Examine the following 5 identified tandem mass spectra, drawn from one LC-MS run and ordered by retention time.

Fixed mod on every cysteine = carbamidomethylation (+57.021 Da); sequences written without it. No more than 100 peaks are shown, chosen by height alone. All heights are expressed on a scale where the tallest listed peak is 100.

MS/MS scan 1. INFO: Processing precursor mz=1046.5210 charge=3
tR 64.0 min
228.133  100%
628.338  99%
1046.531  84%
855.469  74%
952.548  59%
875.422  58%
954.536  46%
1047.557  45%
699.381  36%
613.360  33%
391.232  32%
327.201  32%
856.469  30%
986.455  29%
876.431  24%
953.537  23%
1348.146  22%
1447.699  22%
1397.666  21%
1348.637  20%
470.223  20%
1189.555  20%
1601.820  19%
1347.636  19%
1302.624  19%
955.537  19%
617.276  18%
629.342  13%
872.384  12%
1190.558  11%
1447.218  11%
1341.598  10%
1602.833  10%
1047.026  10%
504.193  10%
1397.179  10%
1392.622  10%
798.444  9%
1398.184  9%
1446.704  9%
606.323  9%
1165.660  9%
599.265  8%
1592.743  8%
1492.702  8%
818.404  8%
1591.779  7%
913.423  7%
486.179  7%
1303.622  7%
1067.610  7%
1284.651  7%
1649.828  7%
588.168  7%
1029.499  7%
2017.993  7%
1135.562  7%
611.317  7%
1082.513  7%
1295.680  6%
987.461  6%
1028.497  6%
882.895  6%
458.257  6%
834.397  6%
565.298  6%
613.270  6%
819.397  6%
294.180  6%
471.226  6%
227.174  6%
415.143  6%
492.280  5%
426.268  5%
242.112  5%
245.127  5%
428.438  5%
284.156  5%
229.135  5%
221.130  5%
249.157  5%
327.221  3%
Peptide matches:
* ESDTALPSASSQQGEPLGSDLIVGVAPPSTAR [0.90]
Modifications: none
Error: -3.6 ppm
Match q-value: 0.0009
Order not fixed by the main ion series: E1-A5, P7-L21, P27-R32
Fragment annotation: 228.133 is int. GVA; 229.135 is int. GVA isotope; 327.201 is int. VGVA; 415.143 is b4-H2O; 470.223 is int. PLGSD; 471.226 is int. PLGSD isotope; 486.179 is b5-H2O; 504.193 is b5; 599.265 is b6-H2O; 611.317 is y6-NH3; 617.276 is b6; 628.338 is y6; 629.342 is y6 isotope; 699.381 is y7; 798.444 is y8; 855.469 is y9; 856.469 is y9 isotope; 954.536 is y10; 955.537 is y10 isotope; 1067.610 is y11; 1341.598 is b14-H2O

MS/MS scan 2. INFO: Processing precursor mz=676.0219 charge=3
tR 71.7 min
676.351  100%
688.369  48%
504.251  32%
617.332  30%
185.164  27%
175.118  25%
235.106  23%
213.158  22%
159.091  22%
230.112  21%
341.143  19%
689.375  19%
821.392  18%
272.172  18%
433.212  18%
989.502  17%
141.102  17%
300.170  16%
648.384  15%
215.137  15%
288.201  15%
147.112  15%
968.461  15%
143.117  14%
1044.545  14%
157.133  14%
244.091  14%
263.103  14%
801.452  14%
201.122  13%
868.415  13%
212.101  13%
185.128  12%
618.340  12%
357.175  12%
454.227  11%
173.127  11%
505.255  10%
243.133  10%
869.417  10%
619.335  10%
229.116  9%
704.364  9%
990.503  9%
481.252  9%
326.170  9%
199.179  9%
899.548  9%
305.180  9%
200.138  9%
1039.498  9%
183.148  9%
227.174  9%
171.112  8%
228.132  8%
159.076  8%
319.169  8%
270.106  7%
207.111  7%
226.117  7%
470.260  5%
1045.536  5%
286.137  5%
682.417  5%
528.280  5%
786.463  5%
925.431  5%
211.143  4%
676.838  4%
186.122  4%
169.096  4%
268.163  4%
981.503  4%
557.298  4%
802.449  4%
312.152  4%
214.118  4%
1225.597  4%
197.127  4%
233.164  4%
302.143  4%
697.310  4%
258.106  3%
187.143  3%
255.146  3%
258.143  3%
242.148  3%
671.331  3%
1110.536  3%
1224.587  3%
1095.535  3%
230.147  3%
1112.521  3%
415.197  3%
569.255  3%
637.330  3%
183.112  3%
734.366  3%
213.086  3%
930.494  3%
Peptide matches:
* VLVAADLYAAAFSDNSISAK [0.99]
Modifications: none
Error: +1.0 ppm
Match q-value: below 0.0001
Order not fixed by the main ion series: V1-L2, V3-L7, Y8-A9, N15-I17, S18-A19
Fragment annotation: 147.112 is y1; 185.164 is a2; 200.138 is y2-H2O; 201.122 is y2-NH3; 213.158 is b2; 305.180 is y3; 619.335 is y6; 682.417 is b7; 734.366 is y7; 821.392 is y8; 968.461 is y9; 1039.498 is y10; 1110.536 is y11

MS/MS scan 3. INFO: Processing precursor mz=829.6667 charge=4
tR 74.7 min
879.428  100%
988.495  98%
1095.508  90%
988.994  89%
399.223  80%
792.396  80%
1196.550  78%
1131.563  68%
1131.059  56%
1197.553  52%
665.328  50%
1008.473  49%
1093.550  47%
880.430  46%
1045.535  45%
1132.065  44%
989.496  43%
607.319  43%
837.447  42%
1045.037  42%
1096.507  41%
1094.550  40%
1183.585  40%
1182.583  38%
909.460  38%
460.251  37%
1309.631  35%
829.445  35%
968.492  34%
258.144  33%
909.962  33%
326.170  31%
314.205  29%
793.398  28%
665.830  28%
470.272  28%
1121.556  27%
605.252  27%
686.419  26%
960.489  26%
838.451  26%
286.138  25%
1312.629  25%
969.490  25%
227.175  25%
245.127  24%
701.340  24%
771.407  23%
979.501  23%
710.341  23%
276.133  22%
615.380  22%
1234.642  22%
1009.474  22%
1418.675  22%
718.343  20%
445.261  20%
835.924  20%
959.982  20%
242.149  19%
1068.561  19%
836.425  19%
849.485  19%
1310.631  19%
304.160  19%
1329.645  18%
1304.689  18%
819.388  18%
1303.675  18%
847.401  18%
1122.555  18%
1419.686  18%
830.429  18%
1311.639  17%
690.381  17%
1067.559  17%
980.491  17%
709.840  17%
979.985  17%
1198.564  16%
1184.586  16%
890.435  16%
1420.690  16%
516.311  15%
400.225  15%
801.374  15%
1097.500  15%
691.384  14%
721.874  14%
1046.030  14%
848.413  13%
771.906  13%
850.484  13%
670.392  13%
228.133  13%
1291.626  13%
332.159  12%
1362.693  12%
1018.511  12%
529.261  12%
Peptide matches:
* TLVPFSASDITAKGDEVFQLTSESGQFGVER [0.90]
Modifications: none
Error: +2.1 ppm
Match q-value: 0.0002
Order not fixed by the main ion series: T1-V3, P4-Q19, G25-Q26, G28-V29, E30-R31
Fragment annotation: 286.138 is int. GVE; 304.160 is y2; 314.205 is b3; 332.159 is int. PFS; 460.251 is y4; 605.252 is int. PFSASD; 607.319 is y5; 710.341 is y13-H2O++; 718.343 is y6-NH3; 792.396 is y7; 793.398 is y7 isotope; 879.428 is y8; 880.430 is y8 isotope; 1008.473 is y9; 1009.474 is y9 isotope; 1095.508 is y10; 1096.507 is y10 isotope; 1196.550 is y11; 1197.553 is y11 isotope; 1198.564 is y11 2nd isotope; 1291.626 is y12-H2O; 1309.631 is y12; 1310.631 is y12 isotope; 1311.639 is y12 2nd isotope
Probably co-isolated: KGYEVLFMVDPIDEYAVQQLK [z=3] - 516.311 is y4; 615.380 is y5; 686.419 is y6; 690.381 is b6; 837.447 is b7; 849.485 is y7; 968.492 is b8; 1067.559 is b9; 1093.550 is y9; 1182.583 is b10

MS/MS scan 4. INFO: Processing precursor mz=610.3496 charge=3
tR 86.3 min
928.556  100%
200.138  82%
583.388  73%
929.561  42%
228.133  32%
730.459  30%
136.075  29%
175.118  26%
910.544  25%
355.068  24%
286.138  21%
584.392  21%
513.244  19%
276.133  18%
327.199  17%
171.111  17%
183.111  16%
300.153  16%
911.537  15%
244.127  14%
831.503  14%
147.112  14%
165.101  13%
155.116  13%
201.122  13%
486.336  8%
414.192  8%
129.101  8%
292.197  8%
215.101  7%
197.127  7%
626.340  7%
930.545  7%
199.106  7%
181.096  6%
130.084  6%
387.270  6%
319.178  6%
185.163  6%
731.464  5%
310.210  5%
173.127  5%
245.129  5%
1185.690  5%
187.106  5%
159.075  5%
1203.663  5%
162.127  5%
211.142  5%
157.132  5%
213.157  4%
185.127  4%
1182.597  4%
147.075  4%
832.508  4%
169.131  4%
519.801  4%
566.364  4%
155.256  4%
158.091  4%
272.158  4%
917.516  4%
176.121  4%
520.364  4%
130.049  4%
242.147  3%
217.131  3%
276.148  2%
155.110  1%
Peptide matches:
* NLVDAIFQPTFPVLVR [0.99]
Modifications: none
Error: +1.2 ppm
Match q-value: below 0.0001
Order not fixed by the main ion series: N1-L2, D4-I6, F7-Q8, L14-V15
Fragment annotation: 157.132 is int. AI-CO; 158.091 is y1-NH3; 169.131 is int. PV-CO; 171.111 is int. PT-CO; 175.118 is y1; 176.121 is y1 isotope; 181.096 is int. PT-H2O; 185.127 is int. AI; 185.163 is int. LV-CO; 187.106 is int. VD-CO; 197.127 is int. PV; 199.106 is int. PT; 200.138 is a2; 213.157 is int. LV; 215.101 is int. VD; 217.131 is int. FP-CO; 228.133 is b2; 245.129 is int. FP; 276.133 is int. FQ; 286.138 is int. VDA; 292.197 is y5++; 300.153 is int. DAI; 310.210 is int. PVL; 327.199 is b3; 387.270 is y3; 486.336 is y4; 519.801 is y9-H2O++; 566.364 is y5-NH3; 583.388 is y5; 584.392 is y5 isotope; 626.340 is b6; 730.459 is y6; 731.464 is y6 isotope; 831.503 is y7; 832.508 is y7 isotope; 910.544 is y8-H2O; 928.556 is y8; 929.561 is y8 isotope

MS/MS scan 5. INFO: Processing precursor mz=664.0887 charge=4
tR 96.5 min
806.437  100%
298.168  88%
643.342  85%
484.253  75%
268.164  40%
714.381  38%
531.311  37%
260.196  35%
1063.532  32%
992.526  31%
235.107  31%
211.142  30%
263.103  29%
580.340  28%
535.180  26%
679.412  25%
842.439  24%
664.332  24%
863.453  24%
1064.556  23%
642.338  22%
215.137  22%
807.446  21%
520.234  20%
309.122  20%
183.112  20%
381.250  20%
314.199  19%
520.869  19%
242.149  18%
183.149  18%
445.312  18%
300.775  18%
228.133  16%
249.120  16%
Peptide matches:
* FDPLGLAQVGSEQTFAWFQAAELK [0.90]
Modifications: none
Error: +1.2 ppm
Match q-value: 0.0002
Order not fixed by the main ion series: F1-D2, P3-L6, V9-A16, F18-Q19, A20-E22, L23-K24
Fragment annotation: 183.149 is int. PL-CO; 211.142 is int. PL; 228.133 is int. QV; 235.107 is a2; 242.149 is int. GLA; 249.120 is int. TF; 260.196 is y2; 263.103 is b2; 268.164 is int. PLG; 381.250 is int. PLGL; 531.311 is y5; 580.340 is int. PLGLAQ; 642.338 is y6-NH3; 643.342 is b6; 714.381 is b7; 806.437 is y7; 807.446 is y7 isotope; 842.439 is b8; 992.526 is y8

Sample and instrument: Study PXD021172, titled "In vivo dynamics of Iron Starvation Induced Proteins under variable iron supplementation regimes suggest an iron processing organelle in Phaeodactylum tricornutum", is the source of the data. Species of origin: Phaeodactylum tricornutum. Experimental condition: material: cells. Enzymatic digestion was performed using trypsin. Note that the instrument was Q Exactive Plus.